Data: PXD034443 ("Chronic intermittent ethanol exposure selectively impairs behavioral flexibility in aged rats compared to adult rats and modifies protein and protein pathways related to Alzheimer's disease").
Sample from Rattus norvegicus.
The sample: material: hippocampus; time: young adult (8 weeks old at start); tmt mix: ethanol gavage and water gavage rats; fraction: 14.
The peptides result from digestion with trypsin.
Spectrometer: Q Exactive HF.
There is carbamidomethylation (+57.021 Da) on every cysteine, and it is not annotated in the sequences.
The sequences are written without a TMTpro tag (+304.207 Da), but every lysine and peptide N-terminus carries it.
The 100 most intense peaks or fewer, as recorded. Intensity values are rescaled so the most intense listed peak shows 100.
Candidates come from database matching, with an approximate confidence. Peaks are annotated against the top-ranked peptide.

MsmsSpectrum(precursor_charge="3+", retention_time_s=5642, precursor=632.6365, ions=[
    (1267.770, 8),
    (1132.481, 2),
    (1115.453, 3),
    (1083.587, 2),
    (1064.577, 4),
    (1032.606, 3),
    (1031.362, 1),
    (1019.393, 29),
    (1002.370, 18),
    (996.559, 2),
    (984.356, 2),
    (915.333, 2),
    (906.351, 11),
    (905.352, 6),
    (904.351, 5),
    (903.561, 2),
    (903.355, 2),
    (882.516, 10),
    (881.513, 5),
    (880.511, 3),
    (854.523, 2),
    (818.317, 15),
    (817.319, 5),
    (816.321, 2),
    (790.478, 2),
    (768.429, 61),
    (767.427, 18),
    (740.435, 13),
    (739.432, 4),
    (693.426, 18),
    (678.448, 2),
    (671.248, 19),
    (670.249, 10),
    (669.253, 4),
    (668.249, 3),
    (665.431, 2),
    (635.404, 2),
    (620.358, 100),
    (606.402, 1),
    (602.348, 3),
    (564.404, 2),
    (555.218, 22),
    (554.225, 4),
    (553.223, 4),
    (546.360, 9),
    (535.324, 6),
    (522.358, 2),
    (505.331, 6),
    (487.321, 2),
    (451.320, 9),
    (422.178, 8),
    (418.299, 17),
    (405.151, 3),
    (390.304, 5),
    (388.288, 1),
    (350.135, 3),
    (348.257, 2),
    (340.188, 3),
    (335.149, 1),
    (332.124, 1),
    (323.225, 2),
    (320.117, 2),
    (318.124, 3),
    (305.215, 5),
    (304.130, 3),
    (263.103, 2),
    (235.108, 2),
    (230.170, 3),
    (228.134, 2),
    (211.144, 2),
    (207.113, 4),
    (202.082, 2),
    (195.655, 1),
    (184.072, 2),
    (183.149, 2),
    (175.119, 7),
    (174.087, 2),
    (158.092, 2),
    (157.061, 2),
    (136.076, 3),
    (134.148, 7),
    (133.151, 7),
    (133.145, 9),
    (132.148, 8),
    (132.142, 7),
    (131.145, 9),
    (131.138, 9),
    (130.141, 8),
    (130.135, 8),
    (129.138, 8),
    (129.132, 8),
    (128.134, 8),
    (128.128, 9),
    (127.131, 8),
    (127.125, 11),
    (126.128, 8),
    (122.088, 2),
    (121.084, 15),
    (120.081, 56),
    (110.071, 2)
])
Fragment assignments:
- y1, 175.12
- y2, 335.15
- y3, 422.18
- y4, 553.22
- y5, 668.25
- b1, 418.30
- b2, 505.33
- b3, 620.36
- b4, 767.43
- b5, 880.51
- y1-NH3, 158.09
- y2-NH3, 318.12
- y3-NH3, 405.15
- b2-H2O, 487.32
- b3-H2O, 602.35
- a1, 390.30
- a4, 739.43
- int SDF-H2O, 332.12
- int SDF, 350.14
- immonium F, 120.08
- intact tag, 305.22
- tag reporter, 126.13
- tag reporter, 127.13
- tag reporter, 127.13
- tag reporter, 128.13
- tag reporter, 128.13
- tag reporter, 129.13
- tag reporter, 129.14
- tag reporter, 130.14
- tag reporter, 130.14
- tag reporter, 131.14
- tag reporter, 131.15
- tag reporter, 132.14
- tag reporter, 132.15
- tag reporter, 133.15
- tag reporter, 133.15
- tag reporter, 134.15
- immonium F iso1, 121.08
- immonium F iso2, 122.09
Rank 1: ISDFLNSFDMSCR
ID confidence: confident, 99%
Alternatives: none
Monoisotopic mass: 1894.8878 Da | Precursor mass error: -0.1 ppm | Bond coverage: 10 of 12 | Protein: Protein BRICK1 (Brk1, A6IBT1) | Location: 32-44 | Species: Rattus norvegicus | Measured neutral mass: 1894.888 Da